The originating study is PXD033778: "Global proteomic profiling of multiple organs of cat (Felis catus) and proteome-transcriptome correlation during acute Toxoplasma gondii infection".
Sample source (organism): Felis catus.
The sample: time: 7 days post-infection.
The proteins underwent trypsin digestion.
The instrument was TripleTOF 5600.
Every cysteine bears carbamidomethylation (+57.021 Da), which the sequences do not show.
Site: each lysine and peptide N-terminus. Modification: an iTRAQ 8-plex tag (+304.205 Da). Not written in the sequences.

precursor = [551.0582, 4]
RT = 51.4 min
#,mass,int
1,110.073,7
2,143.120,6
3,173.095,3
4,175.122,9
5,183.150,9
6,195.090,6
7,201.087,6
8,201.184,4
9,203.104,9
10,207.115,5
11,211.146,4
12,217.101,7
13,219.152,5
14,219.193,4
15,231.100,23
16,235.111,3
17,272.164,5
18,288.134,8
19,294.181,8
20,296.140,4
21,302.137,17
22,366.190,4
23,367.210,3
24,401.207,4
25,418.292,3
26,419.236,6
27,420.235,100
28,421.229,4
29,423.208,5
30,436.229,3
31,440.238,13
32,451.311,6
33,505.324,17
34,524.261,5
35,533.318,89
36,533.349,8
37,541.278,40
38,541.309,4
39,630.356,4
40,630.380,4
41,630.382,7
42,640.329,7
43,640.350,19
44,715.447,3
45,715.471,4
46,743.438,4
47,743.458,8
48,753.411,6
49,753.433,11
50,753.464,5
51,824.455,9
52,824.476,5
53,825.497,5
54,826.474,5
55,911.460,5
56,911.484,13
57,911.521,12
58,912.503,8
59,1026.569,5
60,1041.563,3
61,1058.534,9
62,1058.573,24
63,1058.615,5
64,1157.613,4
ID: DLPITEAVFSALVTGHAR (almost certain, 99%)
Modifications: only the fixed ones
Elemental formula: C92[13C]7H161N26[15N]O29
Monoisotopic mass: 2200.2159 Da
Mass error: -5.5 ppm
Share of listed intensity explained: 61%
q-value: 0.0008
Precursor neutral mass: 2200.204 Da
Fragment annotation:
  175.122 y1
  440.238 y4
  541.278 y5
  640.350 y6
  753.433 y7
  824.476 y8
  911.521 y9
  1058.573 y10
  420.235 b1
  533.318 b2
  630.380 b3
  743.458 b4
  366.190 y3-17
  423.208 y4-17
  524.261 y5-17
  1041.563 y10-17
  1026.569 b7-18
  505.324 a2
  201.087 internal EA
  302.137 internal TEA
  110.073 imm H